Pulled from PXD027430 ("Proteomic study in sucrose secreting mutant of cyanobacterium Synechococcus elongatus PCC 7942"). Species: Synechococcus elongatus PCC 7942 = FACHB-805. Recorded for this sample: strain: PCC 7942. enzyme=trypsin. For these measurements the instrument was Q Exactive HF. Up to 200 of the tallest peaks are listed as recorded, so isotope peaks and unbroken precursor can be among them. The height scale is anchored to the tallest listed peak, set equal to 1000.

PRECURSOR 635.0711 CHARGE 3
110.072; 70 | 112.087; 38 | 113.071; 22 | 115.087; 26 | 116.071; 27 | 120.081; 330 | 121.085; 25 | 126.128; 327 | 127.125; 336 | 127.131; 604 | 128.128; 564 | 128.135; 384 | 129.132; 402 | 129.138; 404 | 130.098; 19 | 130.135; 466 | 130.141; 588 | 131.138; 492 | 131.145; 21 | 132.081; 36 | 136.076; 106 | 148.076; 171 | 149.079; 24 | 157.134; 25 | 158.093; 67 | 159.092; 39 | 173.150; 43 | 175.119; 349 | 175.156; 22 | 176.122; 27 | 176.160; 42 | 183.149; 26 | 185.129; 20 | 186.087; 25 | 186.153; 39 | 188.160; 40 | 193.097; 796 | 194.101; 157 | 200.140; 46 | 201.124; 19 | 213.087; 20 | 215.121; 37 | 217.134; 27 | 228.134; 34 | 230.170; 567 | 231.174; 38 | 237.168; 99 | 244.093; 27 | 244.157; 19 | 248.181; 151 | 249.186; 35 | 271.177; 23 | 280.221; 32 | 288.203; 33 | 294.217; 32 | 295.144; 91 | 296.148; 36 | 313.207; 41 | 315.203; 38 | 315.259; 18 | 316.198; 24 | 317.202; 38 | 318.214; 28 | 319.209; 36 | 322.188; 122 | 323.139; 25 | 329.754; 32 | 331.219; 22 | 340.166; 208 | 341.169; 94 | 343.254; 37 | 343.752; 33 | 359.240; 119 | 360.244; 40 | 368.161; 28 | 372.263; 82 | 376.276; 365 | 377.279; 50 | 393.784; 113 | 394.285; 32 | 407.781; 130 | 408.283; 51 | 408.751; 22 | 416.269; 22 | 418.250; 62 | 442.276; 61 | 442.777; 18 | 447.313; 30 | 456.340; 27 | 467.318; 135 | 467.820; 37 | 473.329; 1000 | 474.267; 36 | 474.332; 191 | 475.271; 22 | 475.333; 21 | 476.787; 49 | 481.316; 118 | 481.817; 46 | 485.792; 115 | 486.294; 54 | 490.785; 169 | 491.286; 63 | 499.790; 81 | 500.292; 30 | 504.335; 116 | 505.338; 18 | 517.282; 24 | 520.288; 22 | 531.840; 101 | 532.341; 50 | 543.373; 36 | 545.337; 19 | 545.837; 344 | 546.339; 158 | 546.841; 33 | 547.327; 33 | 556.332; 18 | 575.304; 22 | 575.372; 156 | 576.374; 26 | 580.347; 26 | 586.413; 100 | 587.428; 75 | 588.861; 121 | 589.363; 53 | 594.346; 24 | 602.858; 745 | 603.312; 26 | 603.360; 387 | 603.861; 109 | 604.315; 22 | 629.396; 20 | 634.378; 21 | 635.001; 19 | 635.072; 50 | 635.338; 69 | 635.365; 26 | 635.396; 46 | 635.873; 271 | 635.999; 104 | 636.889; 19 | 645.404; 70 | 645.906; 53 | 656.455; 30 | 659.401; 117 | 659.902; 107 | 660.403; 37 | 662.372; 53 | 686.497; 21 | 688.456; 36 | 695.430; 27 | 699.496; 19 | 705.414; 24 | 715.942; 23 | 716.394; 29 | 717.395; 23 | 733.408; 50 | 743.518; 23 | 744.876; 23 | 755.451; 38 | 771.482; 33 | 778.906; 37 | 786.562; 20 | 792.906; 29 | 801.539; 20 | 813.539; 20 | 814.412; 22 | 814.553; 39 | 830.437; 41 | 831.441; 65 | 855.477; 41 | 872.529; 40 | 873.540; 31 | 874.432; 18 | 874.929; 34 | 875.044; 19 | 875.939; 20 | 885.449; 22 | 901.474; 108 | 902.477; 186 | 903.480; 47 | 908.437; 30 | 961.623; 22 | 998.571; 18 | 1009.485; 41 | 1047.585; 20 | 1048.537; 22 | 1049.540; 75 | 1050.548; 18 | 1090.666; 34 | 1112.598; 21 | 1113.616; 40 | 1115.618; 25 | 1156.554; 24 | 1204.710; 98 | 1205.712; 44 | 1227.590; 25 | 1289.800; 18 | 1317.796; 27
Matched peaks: 376.28 (y1 +K(+229.16)), 473.33 (y2 +P), 237.17 (y2++), 586.41 (y3 +L), 699.50 (y4 +L), 813.54 (y5 +N), 587.43 (b1 +(+229.16)-K(+229.16)), 294.22 (b1++), 686.50 (b2 +V), 743.52 (b3 +G), 372.26 (b3++), 814.55 (b4 +A), 407.78 (b4++), 961.62 (b5 +F), 481.32 (b5++), 1090.67 (b6 +E), 545.84 (b6++), 1204.71 (b7 +N), 602.86 (b7++), 1317.80 (b8 +L), 659.40 (b8++), 715.94 (b9++ +L), 594.35 (b7-NH3++), 786.56 (a4), 1289.80 (a8), 629.40 (precursor-NH3+++), 635.07 (precursor+++), 228.13 (int VGA), 120.08 (F immonium), 230.17 (whole tag), 126.13 (reporter), 127.13 (reporter), 127.13 (reporter), 128.13 (reporter), 128.14 (reporter), 129.13 (reporter), 129.14 (reporter), 130.14 (reporter), 130.14 (reporter), 131.14 (reporter), 131.15 (reporter), 121.09 (F immonium isotope), 231.17 (whole tag isotope), 377.28 (y1 isotope), 408.28 (b4++ isotope), 474.33 (y2 isotope), 475.33 (y2 2nd isotope), 481.82 (b5++ isotope), 546.34 (b6++ isotope), 546.84 (b6++ 2nd isotope), 603.36 (b7++ isotope), 603.86 (b7++ 2nd isotope), 659.90 (b8++ isotope), 660.40 (b8++ 2nd isotope), 1205.71 (b7 isotope)
Candidate: (+229.16)-K(+229.16)VGAFENLLPK(+229.16)
Conf.: 0.99
Molecular formula: C81[13C]12H154N17[15N]3O21 | Monoisotopic mass: 1902.1911 Da | Error: +0.2 ppm | Explained intensity: 56% | Bond coverage: 10 of 10 | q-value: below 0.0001 | Neutral mass: 1902.191 Da | Stretches of unproven order: none